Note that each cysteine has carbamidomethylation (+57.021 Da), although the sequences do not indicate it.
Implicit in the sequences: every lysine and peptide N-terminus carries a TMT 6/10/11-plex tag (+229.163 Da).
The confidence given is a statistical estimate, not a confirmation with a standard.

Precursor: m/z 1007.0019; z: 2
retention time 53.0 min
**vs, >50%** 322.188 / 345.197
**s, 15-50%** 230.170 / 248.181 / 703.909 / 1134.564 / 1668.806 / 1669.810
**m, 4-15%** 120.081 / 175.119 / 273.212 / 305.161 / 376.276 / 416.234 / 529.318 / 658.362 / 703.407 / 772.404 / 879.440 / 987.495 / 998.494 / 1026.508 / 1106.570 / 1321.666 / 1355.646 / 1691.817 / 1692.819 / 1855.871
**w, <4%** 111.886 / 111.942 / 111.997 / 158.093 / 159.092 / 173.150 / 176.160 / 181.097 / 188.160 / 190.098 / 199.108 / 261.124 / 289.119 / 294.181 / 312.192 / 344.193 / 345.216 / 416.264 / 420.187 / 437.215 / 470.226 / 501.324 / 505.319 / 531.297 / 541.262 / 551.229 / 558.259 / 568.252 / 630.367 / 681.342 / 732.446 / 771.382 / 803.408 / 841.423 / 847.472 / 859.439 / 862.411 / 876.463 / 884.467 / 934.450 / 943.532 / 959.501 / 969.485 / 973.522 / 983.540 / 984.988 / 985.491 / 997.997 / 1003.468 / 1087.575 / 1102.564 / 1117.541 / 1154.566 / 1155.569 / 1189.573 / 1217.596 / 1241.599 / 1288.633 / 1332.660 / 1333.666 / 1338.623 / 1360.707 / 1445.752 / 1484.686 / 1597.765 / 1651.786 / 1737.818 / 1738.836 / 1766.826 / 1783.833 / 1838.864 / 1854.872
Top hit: N(+0.98)ALENSQFPTIMDFR, 99%
Mods: deamidation on N1
Theoretical neutral mass: 2011.9876 Da
Bonds covered: 13 of 14
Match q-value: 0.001
Source protein: Apolipoprotein B-100 (Apob, E9Q414)
Residues: 617-631
Taxon: Mus musculus
Stretches of unproven order: P9-T10
Peak assignments: 175.12 -> y1 +R, 322.19 -> y2 +F, 437.22 -> y3 +D, 568.25 -> y4 +M, 681.34 -> y5 +I, 879.44 -> y7 +PT, 1026.51 -> y8 +F, 1154.57 -> y9 +Q, 1241.60 -> y10 +S, 1355.65 -> y11 +N, 1484.69 -> y12 +E, 1597.77 -> y13 +L, 1668.81 -> y14 +A, 345.20 -> b1 +N(+0.98), 416.23 -> b2 +A, 529.32 -> b3 +L, 658.36 -> b4 +E, 772.40 -> b5 +N, 859.44 -> b6 +S, 987.50 -> b7 +Q, 1134.56 -> b8 +F, 1332.66 -> b10 +PT, 1445.75 -> b11 +I, 1691.82 -> b13 +MD, 158.09 -> y1-NH3, 305.16 -> y2-NH3, 420.19 -> y3-NH3, 551.23 -> y4-NH3, 862.41 -> y7-NH3, 1338.62 -> y11-NH3, 1651.79 -> y14-NH3, 841.42 -> b6-H2O, 969.49 -> b7-H2O, 1117.54 -> b8-NH3, 501.32 -> a3, 630.37 -> a4, 959.50 -> a7, 1106.57 -> a8, 998.00 -> p-H2O++, 998.49 -> p-NH3++, 181.10 -> internal-PT-H2O, 199.11 -> internal-PT, 294.18 -> internal-PTI-H2O, 312.19 -> internal-PTI, 558.26 -> internal-PTIMD, 120.08 -> immonium F, 230.17 -> whole tag, 1155.57 -> y9 M+1, 1333.67 -> b10 M+1, 1669.81 -> y14 M+1, 1692.82 -> b13 M+1

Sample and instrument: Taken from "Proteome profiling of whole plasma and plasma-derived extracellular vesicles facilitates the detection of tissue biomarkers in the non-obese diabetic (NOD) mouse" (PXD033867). Origin (species): Mus musculus. Conditions of this sample: strain: NOD; fraction: HiRIEF fraction 02. The peptides come from proteins digested with trypsin. Instrument used: Q Exactive HF. Fragmentation used: HCD.